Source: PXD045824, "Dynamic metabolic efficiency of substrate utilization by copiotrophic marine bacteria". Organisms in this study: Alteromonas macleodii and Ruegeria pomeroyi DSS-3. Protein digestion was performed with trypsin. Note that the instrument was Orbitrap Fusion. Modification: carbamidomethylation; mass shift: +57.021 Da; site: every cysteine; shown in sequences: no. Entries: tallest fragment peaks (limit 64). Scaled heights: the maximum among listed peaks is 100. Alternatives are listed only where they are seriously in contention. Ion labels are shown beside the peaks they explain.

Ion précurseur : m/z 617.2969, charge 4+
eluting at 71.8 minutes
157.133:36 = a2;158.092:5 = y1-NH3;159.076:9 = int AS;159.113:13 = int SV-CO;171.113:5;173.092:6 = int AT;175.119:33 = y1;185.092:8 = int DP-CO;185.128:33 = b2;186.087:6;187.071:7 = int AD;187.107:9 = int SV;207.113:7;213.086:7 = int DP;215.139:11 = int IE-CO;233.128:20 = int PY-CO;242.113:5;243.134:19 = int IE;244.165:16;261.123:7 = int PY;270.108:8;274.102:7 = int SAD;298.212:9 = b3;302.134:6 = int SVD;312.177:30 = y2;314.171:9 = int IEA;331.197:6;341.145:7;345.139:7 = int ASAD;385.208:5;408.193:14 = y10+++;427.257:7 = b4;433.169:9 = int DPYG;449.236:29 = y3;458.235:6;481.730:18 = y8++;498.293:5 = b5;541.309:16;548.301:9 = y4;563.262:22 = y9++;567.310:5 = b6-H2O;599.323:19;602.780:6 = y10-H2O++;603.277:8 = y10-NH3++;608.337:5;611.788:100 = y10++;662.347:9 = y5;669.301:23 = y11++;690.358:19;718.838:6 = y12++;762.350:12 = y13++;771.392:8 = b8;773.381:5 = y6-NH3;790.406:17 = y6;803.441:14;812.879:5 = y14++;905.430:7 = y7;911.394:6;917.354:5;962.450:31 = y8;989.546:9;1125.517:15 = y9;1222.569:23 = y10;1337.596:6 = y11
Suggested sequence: ALIEASADATSVDPYGDQNVHHR
Probability: 0.99
Modified residues: none; Theoretical neutral mass: 2465.1571 Da; Error: +0.6 ppm; Intensity explained: 81%; Bond coverage: 19 of 22; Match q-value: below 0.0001; Source protein: Alanine--tRNA ligase (alaS, Q5LRU1); Neutral mass: 2465.158 Da